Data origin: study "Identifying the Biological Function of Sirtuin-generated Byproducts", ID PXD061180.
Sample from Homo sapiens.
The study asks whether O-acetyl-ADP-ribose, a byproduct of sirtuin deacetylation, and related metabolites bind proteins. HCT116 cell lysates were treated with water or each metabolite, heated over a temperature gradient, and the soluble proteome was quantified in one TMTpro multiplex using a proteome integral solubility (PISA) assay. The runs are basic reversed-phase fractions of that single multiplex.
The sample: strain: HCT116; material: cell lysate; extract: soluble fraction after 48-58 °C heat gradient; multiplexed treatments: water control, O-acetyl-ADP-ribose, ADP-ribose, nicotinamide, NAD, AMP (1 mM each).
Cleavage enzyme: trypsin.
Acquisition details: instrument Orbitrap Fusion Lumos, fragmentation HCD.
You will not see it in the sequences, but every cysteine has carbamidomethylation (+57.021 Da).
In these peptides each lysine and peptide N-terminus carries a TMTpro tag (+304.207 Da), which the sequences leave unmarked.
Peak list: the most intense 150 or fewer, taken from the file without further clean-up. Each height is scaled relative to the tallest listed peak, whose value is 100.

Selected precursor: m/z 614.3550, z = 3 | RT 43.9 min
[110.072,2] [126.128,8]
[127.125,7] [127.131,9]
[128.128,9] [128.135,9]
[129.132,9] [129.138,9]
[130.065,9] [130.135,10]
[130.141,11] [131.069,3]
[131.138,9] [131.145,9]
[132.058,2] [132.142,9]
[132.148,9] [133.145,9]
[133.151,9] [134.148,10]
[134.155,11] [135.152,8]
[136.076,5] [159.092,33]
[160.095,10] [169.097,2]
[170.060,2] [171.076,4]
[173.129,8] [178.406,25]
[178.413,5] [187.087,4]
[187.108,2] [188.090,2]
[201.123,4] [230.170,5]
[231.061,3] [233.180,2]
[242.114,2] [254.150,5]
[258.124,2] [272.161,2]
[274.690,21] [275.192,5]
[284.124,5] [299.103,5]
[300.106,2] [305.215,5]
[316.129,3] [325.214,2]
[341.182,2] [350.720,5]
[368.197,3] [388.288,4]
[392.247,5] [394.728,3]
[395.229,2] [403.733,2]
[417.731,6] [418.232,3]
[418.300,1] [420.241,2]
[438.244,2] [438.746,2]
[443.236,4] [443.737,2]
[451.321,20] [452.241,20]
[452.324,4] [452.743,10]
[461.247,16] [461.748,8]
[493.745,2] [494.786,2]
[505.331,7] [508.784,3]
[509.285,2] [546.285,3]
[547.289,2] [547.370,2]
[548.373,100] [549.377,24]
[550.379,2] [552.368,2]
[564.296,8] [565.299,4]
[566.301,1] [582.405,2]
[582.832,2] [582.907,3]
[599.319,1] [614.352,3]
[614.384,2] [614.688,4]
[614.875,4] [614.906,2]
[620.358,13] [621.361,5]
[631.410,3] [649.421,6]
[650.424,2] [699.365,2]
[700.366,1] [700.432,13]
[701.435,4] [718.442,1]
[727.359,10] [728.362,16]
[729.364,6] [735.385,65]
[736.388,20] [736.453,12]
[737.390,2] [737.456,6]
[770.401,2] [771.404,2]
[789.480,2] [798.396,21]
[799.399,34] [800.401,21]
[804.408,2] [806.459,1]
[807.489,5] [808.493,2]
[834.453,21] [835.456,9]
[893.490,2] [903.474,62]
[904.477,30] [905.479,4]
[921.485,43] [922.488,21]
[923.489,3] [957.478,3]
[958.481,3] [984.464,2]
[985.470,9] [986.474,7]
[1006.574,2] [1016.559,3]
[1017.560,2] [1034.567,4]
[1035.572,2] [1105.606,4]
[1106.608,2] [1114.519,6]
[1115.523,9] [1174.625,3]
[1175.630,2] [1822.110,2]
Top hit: SLDDVSLASTPK
P(correct): 99%
Molecular formula: C68[13C]14H139N15[15N]4O27
Monoisotopic mass: 1840.0439 Da
Share of listed intensity explained: 63%
Bond coverage: 11 of 11
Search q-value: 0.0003
Source protein: Nucleoprotein TPR (TPR, P12270)
Organism: Homo sapiens
Measured neutral mass: 1840.043 Da
Order taken from the database: none
Fragment matches:
126.13 → reporter ion
127.13 → reporter ion
127.13 → reporter ion
128.13 → reporter ion
128.14 → reporter ion
129.13 → reporter ion
129.14 → reporter ion
130.14 → reporter ion
130.14 → reporter ion
131.14 → reporter ion
131.15 → reporter ion
132.14 → reporter ion
132.15 → reporter ion
133.15 → reporter ion
133.15 → reporter ion
134.15 → reporter ion
134.16 → reporter ion
135.15 → reporter ion
169.10 → int VS-H2O
173.13 → int SL-CO
187.11 → int VS
201.12 → int SL
231.06 → int DD
254.15 → int SLA-H2O
272.16 → int SLA
274.69 → y(2)^2+
275.19 → y(2)^2+ 13C
305.22 → whole tag
325.21 → y(3)^2+
392.25 → b(1)
451.32 → y(1)
452.32 → y(1) 13C
505.33 → b(2)
548.37 → y(2)
549.38 → y(2) 13C
550.38 → y(2) 13C2
614.35 → prec^3+
614.69 → prec^3+ 13C
620.36 → b(3)
621.36 → b(3) 13C
631.41 → y(3)-H2O
649.42 → y(3)
650.42 → y(3) 13C
718.44 → y(4)-H2O
735.39 → b(4)
736.39 → b(4) 13C
736.45 → y(4)
737.39 → b(4) 13C2
737.46 → y(4) 13C
789.48 → y(5)-H2O
806.46 → a(5)
807.49 → y(5)
808.49 → y(5) 13C
834.45 → b(5)
835.46 → b(5) 13C
893.49 → a(6)
903.47 → b(6)-H2O
904.48 → b(6)-H2O 13C
905.48 → b(6)-H2O 13C2
921.49 → b(6)
922.49 → b(6) 13C
923.49 → b(6) 13C2
1006.57 → a(7)
1016.56 → b(7)-H2O
1017.56 → b(7)-H2O 13C
1034.57 → b(7)
1035.57 → b(7) 13C
1105.61 → b(8)
1106.61 → b(8) 13C
1174.63 → b(9)-H2O
1175.63 → b(9)-H2O 13C